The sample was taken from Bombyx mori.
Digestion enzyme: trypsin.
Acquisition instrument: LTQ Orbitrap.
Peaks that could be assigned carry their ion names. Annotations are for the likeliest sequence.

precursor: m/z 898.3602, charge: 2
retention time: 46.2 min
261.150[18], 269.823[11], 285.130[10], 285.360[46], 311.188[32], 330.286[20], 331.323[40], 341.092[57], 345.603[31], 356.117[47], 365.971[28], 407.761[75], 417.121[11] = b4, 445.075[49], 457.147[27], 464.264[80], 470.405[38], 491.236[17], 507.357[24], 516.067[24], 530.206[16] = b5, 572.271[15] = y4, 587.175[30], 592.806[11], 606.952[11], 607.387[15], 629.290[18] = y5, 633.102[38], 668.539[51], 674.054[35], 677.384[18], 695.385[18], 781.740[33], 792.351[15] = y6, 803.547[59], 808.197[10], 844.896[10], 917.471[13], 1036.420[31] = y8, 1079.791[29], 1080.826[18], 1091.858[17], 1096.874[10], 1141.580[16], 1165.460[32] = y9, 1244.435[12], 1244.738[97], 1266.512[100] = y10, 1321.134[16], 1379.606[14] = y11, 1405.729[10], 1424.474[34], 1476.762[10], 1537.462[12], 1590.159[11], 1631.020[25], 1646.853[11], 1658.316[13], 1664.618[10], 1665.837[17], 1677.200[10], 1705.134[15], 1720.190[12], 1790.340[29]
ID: N[+0.9840]ADDITQ[+0.9840]DEYGDFYK
Est. probability: 0.80
Also possible: none close
Measured neutral mass: 1794.706 Da